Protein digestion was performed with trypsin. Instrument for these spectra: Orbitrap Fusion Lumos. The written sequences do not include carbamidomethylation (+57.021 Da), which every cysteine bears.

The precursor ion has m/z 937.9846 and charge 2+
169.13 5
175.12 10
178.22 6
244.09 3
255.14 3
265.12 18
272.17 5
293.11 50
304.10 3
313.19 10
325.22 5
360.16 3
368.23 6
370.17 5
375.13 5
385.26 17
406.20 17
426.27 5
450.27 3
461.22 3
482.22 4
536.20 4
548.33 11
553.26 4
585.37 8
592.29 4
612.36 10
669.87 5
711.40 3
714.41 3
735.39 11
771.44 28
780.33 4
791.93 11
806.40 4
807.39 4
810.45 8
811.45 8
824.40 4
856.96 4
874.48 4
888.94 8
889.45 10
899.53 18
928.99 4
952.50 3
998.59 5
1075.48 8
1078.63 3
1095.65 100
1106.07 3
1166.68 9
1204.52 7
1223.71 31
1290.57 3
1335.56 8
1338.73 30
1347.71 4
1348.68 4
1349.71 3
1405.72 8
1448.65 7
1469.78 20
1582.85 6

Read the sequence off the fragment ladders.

Precursor m/z 937.9846 at 2+ works out to 1873.955 Da neutral mass.

y ladder as read from the C-terminus, with water plus a proton (19.018) as the base:
y1 175.12: +156.10 = R
y3 385.26: +210.14 = a gap, perhaps L/I + P
y5 585.37: +200.11 = a gap, perhaps L/I + S, or T + V
y6 714.41: +129.04 = E
y7 771.44: +57.03 = G
y8 899.53: +128.09 = K
y9 998.59: +99.06 = V
y10 1095.65: +97.06 = P
y11 1166.68: +71.03 = A
y12 1223.71: +57.03 = G
y13 1338.73: +115.02 = D
y14 1469.78: +131.05 = M
y15 1582.85: +113.07 = L/I
Intact peptide (MH+) less the final y ion: 292.11 = a gap, perhaps E + Y

b series, N-terminal end first, starting from the mass of a proton (1.007):
b2 293.11: +292.10 = a gap, perhaps E + Y
b3 406.20: +113.09 = L/I
b(n) 780.33: +374.13 = an unresolved gap

What the steps support is {292.10}LMDGAPVKGE{200.11}{210.14}R; they leave the rest open. L is written for L/I.

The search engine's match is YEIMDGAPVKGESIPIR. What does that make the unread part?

YE weighs 292.106, for the gap of 292.10.
SI weighs 200.116, for the gap of 200.11.
PI weighs 210.137, for the gap of 210.14.
The whole peptide comes to 1873.961 Da, against 1873.955 measured.

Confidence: very strong
Annotated peaks: y1 (175.12), y3 (385.26), y5 (585.37), y6 (714.41), y7 (771.44), y8 (899.53), y8++ (450.27), y9 (998.59), y10 (1095.65), y10++ (548.33), y11 (1166.68), y12 (1223.71), y12++ (612.36), y13 (1338.73), y13++ (669.87), y14 (1469.78), y14++ (735.39), y15 (1582.85), y15++ (791.93), b2 (293.11), b3 (406.20), b7 (780.33), y3-NH3 (368.23), y10-NH3 (1078.63), a2 (265.12), precursor-H2O++ (928.99), int DGA (244.09), int MDG (304.10), int PVK (325.22), int IMD (360.16), int MDGA (375.13)